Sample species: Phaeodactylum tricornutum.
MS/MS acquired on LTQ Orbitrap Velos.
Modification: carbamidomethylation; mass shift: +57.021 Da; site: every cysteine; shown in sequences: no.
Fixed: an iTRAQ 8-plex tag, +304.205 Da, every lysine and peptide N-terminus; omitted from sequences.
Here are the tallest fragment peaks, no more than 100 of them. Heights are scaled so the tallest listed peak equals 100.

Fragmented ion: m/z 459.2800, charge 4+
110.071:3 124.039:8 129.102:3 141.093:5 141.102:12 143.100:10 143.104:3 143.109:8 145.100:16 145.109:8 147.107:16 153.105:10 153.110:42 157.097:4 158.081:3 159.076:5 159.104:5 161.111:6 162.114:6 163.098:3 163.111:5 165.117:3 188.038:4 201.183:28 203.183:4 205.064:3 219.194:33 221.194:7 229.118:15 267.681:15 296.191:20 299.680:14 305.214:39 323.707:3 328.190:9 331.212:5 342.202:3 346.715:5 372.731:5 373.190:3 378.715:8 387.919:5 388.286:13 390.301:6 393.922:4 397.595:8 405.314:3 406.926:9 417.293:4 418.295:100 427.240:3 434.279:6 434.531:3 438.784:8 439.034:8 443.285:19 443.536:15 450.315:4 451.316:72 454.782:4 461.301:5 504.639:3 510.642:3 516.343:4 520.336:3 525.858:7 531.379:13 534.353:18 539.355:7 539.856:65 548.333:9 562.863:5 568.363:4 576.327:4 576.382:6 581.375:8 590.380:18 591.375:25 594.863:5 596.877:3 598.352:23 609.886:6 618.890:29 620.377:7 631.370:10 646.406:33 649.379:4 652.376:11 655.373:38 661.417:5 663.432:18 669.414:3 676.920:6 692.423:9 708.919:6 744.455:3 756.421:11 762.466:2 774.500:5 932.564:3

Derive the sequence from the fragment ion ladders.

The precursor's neutral mass is 1833.091 Da, given m/z 459.2800 and charge 4+.

y ladder, starting at 19.018 for water plus a proton, read from the C-terminus:
y1 451.316: +432.298 = K(+304.21)
y2 598.352: +147.036 = M(+15.99)
y3 655.373: +57.021 = G
y4 756.421: +101.048 = T
MH+ minus the last y ion: 1077.68 = a stretch that the mass alone does not identify

b ladder, read from the N-terminal end, beginning with a proton (1.007):
b1 418.295: +417.288 = L/I with the terminal +304.21
b2 531.379: +113.084 = L/I
b3 646.406: +115.027 = D

Given the precursor mass, the b ion at 646.406 and the y ion at 756.421 break bonds that are 432.28 apart: K(+304.21)

Spectrum assigned to ILDKTGM(ox)K (calc. 1833.116 Da). The masses do not tell L from I, so that choice is not read from the ladders.

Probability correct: 99%
Explained peaks: 159.076 is int TG | 205.064 is int GM(ox) | 229.118 is int LD | 267.681 is y2-CH4SO²⁺ | 296.191 is y3-CH4SO²⁺ | 299.680 is y2²⁺ | 305.214 is intact tag | 328.190 is y3²⁺ | 346.715 is y4-CH4SO²⁺ | 378.715 is y4²⁺ | 390.301 is a1 | 418.295 is b1 | 443.285 is precursor-CH4SO⁴⁺ | 443.536 is precursor-CH4SO⁴⁺ 13C | 451.316 is y1 | 454.782 is precursor-H2O⁴⁺ | 520.336 is int DK-CO | 531.379 is b2 | 534.353 is y2-CH4SO | 539.856 is b4²⁺ | 548.333 is int DK | 562.863 is y5-CH4SO²⁺ | 581.375 is b5-H2O²⁺ | 590.380 is b5²⁺ | 591.375 is y3-CH4SO | 594.863 is y5²⁺ | 598.352 is y2 | 609.886 is b6-H2O²⁺ | 618.890 is b6²⁺ | 620.377 is y6-CH4SO²⁺ | 631.370 is int DKT-H2O | 646.406 is b3 | 649.379 is int DKT | 652.376 is y6²⁺ | 655.373 is y3 | 661.417 is int LDK | 676.920 is y7-CH4SO²⁺ | 692.423 is y4-CH4SO | 708.919 is y7²⁺ | 756.421 is y4 | 762.466 is int LDKT